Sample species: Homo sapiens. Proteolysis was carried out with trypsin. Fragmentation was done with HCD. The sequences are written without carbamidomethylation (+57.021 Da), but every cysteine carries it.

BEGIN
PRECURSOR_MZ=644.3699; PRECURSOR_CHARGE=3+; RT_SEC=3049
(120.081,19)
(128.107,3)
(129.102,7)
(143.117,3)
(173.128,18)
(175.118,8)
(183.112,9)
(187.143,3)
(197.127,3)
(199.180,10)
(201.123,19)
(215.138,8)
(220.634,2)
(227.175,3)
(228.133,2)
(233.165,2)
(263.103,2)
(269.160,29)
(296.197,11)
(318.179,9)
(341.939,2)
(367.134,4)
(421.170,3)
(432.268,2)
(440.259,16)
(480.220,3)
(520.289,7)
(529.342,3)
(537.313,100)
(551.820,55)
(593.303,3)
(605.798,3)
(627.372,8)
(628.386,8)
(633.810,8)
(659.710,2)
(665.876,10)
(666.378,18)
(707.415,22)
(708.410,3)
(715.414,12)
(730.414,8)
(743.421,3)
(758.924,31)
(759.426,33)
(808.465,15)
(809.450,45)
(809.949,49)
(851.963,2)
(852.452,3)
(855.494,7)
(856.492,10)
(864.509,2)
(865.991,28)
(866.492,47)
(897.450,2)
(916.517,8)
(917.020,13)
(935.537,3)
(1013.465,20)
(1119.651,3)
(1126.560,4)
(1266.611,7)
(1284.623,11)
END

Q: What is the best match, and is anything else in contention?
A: VTLTSVIDPSRITPYLR - 99%

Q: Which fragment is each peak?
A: 551.820 y9(2+), 809.949 y14(2+) 13C, 866.492 y15(2+) 13C, 809.450 y14(2+), 759.426 y13(2+) 13C, 758.924 y13(2+), 865.991 y15(2+), 201.123 b2, 173.128 a2, 917.020 y16(2+) 13C, 715.414 y12(2+), 296.197 b3-H2O, 665.876 y11(2+), 183.112 b2-H2O, 175.118 y1, 916.517 y16(2+)

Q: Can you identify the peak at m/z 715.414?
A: m/z 715.414 is due to y12(2+), that is, the last 12 residues (VIDPSRITPYLR), charge 2+.

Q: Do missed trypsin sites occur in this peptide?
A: After R11; 1 in total.

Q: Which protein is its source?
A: Caspase recruitment domain-containing protein 9 (CARD9, Q9H257), residues 19 to 35.

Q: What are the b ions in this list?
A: b2.